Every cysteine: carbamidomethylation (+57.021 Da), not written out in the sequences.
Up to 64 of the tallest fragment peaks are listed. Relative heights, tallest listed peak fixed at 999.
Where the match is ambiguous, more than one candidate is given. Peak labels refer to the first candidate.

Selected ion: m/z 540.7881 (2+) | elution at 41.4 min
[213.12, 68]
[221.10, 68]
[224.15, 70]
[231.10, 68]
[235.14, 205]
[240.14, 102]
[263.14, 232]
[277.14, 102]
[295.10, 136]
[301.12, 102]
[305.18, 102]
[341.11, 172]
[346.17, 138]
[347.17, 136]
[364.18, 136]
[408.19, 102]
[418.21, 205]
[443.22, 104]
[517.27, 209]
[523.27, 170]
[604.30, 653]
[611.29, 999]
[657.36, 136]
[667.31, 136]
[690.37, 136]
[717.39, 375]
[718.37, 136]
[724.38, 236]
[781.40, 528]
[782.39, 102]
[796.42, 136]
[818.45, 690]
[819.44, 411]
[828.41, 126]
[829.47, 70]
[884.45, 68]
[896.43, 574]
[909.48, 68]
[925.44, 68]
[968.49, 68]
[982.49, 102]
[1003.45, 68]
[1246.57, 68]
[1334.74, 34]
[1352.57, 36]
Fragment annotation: 347.17: y3 +GDR | 418.21: y4 +A | 517.27: y5 +V | 604.30: y6 +S | 717.39: y7 +L | 263.14: b2 +VY | 364.18: b3 +T | 346.17: b3-H2O | 235.14: a2
Possible peptides:
#1 VYTLSVAGDR: 99%
Molecular formula: C47H77N13O16; Calculated mass: 1079.5611 Da; Backbone bonds with an ion: 6 of 9; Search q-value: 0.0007; Measured neutral mass: 1079.562 Da

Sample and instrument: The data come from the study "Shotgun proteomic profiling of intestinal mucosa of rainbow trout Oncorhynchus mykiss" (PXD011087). The specimen is from Oncorhynchus mykiss. Proteins were cut into peptides with trypsin. Instrument for these spectra: TripleTOF 5600.